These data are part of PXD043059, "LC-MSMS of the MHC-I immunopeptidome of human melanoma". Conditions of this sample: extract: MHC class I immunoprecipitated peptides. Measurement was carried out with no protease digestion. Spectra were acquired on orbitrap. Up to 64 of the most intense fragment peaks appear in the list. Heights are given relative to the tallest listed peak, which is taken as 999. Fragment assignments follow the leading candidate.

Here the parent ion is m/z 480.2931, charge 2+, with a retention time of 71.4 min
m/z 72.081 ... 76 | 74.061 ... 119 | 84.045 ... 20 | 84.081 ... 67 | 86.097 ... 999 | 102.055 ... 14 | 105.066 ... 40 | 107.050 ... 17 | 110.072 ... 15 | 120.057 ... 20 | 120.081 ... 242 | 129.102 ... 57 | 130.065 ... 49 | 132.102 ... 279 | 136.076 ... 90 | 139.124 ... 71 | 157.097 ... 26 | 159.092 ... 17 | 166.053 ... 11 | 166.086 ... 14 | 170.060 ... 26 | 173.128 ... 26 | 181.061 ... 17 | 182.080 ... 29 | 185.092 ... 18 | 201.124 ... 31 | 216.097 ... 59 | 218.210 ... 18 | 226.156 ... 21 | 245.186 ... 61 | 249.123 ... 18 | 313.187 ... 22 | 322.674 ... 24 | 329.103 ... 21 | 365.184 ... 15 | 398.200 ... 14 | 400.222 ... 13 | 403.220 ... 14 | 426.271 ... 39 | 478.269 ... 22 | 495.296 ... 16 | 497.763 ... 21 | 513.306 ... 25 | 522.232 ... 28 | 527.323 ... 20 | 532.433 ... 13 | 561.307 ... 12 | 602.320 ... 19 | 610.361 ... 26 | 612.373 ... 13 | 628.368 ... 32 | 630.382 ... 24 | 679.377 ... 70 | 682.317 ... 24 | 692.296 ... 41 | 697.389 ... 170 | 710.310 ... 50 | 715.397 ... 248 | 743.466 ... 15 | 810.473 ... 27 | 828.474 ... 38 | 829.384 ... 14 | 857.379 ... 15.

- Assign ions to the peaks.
  74.06,T immonium
84.08,K-NH3 immonium
86.10,L/I immonium
132.10,y1
157.10,a2
173.13,SL-CO internal
185.09,b2
201.12,SL internal
226.16,PK internal
245.19,y2
313.19,b3
403.22,ITTS internal
426.27,b4
527.32,b5
610.36,b6-H2O
628.37,b6
697.39,b7-H2O
715.40,b7
810.47,b8-H2O
828.47,b8

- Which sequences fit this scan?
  {"SPKITTSLL": "99%"}

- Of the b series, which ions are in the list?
  b2, b3, b4, b5, b6, b7 and b8.

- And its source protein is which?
  Sorting nexin-1 (SNX1, Q13596), residues 58 to 66.

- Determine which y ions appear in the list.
  y1 and y2.

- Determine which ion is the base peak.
  m/z 86.097 is L/I immonium: the immonium ion of leucine or isoleucine.